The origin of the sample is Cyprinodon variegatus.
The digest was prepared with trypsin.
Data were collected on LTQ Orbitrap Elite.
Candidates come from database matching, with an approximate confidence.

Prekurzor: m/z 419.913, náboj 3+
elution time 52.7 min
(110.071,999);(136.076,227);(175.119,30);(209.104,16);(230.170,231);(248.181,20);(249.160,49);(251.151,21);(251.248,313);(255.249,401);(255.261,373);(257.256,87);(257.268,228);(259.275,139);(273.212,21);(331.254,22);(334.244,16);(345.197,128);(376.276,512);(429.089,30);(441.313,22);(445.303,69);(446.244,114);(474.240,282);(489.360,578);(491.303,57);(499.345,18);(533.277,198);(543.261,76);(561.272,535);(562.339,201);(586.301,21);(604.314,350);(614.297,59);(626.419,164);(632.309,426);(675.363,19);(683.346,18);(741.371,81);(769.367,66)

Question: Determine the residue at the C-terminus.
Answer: K (lysine).

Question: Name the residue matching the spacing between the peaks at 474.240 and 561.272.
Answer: Difference 87.032, in line with serine (S) (residue mass 87.032).

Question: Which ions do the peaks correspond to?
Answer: 376.276 (y1 +K[+229.1629]), 489.360 (y2 +L), 626.419 (y3 +H), 345.197 (b1 +[+229.1629]-D), 474.240 (b2 +E), 561.272 (b3 +S), 632.309 (b4 +A), 769.367 (b5 +H), 543.261 (b3-H2O), 614.297 (b4-H2O), 446.244 (a2), 533.277 (a3), 604.314 (a4), 741.371 (a5), 209.104 (internal AH), 251.151 (internal HL), 110.071 (Imm-H), 230.170 (intact tag)

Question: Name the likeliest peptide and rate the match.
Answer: [+229.1629]-DESAHLK[+229.1629]
Posterior probability: 99%
Runners-up: -

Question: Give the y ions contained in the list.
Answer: y1, y2 and y3.

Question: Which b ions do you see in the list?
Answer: b1, b2, b3, b4 and b5.

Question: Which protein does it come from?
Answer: thioredoxin-dependent peroxiredoxin (A0A3Q2D9G5), residues 30 to 36.

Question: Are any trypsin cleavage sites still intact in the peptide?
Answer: No missed sites.